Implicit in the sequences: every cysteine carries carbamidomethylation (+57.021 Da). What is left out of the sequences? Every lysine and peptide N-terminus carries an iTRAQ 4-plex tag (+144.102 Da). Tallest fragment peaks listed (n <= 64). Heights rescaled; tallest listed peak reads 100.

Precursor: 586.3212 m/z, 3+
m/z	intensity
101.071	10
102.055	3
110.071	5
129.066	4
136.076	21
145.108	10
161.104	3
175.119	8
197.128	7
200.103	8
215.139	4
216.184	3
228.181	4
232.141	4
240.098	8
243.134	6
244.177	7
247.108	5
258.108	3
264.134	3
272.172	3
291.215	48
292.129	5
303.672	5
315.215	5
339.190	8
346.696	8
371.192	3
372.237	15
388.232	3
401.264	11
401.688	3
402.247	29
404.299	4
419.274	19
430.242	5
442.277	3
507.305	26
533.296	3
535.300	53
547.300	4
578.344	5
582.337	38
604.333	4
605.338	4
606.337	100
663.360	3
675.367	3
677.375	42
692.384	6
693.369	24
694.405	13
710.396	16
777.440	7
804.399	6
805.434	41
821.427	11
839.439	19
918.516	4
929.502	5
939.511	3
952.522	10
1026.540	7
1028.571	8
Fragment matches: 291.215 -> y1+ +K; 419.274 -> y2+ +Q; 582.337 -> y3+ +Y; 710.396 -> y4+ +Q; 839.439 -> y5+ +E; 952.522 -> y6+ +L; 693.369 -> y10++; 244.177 -> b1+ +V; 315.215 -> b2+ +A; 372.237 -> b3+ +G; 535.300 -> b4+ +Y; 606.337 -> b5+ +A; 677.375 -> b6+ +A; 805.434 -> b7+ +Q; 918.516 -> b8+ +L; 401.264 -> y2-H2O+; 402.247 -> y2-NH3+; 692.384 -> y4-H2O+; 821.427 -> y5-H2O+; 216.184 -> a1+; 507.305 -> a4+; 578.344 -> a5+; 777.440 -> a7+; 129.066 -> int. AG; 200.103 -> int. AQ; 215.139 -> int. LE-CO; 240.098 -> int. EQ-H2O; 243.134 -> int. LE; 258.108 -> int. EQ; 264.134 -> int. QY-CO; 292.129 -> int. QY; 371.192 -> int. QLE; 101.071 -> imm(Q); 102.055 -> imm(E); 136.076 -> imm(Y); 145.108 -> tag ion
Possible sequences:
#1 VAGYAAQLEQYQK, 99%
Theoretical neutral mass: 1755.9399 Da
Error: +1.1 ppm
Backbone bonds with an ion: 12 of 12
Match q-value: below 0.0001
Source protein: Alpha-soluble NSF attachment protein (Napa, Q9DB05)
Precursor neutral mass: 1755.942 Da
Stretches of unproven order: none

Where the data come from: In terms of species, the sample is from Mus musculus. Conditions of this sample: material: sperm; itraq mix: Cmtm4 knockout and wild type. Digestion: trypsin. Tandem mass spectra were obtained on Q Exactive.